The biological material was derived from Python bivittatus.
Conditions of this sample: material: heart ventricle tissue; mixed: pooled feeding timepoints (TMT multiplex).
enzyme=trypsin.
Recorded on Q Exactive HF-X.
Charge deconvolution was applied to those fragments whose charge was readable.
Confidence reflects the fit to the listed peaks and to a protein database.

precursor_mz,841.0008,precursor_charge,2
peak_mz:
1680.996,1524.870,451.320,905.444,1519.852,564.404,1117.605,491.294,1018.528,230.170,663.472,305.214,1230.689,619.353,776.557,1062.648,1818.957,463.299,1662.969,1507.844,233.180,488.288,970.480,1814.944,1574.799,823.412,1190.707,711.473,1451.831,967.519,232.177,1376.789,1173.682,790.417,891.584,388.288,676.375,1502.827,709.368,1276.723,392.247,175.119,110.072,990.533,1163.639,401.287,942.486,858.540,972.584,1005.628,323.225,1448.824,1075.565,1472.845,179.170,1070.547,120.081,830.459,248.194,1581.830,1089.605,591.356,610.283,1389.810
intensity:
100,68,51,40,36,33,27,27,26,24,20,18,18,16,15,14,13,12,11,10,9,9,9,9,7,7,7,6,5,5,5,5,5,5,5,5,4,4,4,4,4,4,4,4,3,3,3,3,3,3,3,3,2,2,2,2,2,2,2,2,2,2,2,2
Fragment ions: 451.320 is y1 | 564.404 is y2 | 663.472 is y3 | 776.557 is y4 | 891.584 is y5 | 1005.628 is y6 | 1062.648 is y7 | 1190.707 is y8 | 491.294 is b1 | 619.353 is b2 | 676.375 is b3 | 790.417 is b4 | 905.444 is b5 | 1018.528 is b6 | 1117.605 is b7 | 1230.689 is b8 | 1173.682 is y8-NH3 | 463.299 is a1 | 591.356 is a2 | 990.533 is a6 | 1089.605 is a7 | 1680.996 is p | 305.214 is whole tag
Rank 1: [+304.2071]-WQGNDIVIK[+304.2071]
Estimated confidence: 0.99
Runners-up: none in contention
Modifications: a TMTpro tag on the N-terminus and a TMTpro tag on K9; Chemical formula: C65[13C]14H127N15[15N]4O20; Calculated mass: 1679.9856 Da; Precursor mass error: +0.9 ppm; Cleavages seen: 8 of 8; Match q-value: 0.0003; Species: Python bivittatus; Neutral mass: 1679.987 Da; Residues the ladder does not order: none